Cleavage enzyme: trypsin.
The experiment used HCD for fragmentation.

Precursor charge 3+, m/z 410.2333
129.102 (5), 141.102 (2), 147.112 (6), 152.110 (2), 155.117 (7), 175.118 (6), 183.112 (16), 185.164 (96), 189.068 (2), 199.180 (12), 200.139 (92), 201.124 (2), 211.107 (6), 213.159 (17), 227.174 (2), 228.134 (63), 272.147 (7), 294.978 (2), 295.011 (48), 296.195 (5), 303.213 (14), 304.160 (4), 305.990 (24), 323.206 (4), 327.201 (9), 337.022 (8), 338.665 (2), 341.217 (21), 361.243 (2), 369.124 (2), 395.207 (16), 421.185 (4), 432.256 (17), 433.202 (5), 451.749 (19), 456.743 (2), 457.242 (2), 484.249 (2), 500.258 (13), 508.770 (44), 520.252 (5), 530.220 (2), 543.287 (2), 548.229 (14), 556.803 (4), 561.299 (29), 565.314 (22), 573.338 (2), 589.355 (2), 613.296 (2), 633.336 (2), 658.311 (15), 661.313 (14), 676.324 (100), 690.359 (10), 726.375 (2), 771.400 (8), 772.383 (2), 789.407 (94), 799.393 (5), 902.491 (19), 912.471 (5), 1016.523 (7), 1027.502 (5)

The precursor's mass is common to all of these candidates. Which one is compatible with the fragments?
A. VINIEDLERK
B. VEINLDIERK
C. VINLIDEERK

Option C: VINLIDEERK.

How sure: 99%
Peak identities:
| m/z | ion |
|---|---|
| 129.102 | y1-H2O |
| 147.112 | y1 |
| 152.110 | y2(2+) |
| 185.164 | a2 |
| 199.180 | LI-CO internal |
| 200.139 | IN-CO internal |
| 213.159 | b2 |
| 227.174 | LI internal |
| 228.134 | IN internal |
| 272.147 | y4-H2O(2+) |
| 303.213 | y2 |
| 327.201 | b3 |
| 338.665 | y5(2+) |
| 341.217 | INL internal |
| 395.207 | y6(2+) |
| 432.256 | y3 |
| 451.749 | y7(2+) |
| 500.258 | y8-NH3(2+) |
| 508.770 | y8(2+) |
| 530.220 | DEER internal |
| 543.287 | y4-H2O |
| 556.803 | y9-NH3(2+) |
| 561.299 | y4 |
| 565.314 | y9(2+) |
| 658.311 | y5-H2O |
| 676.324 | y5 |
| 771.400 | y6-H2O |
| 772.383 | y6-NH3 |
| 789.407 | y6 |
| 902.491 | y7 |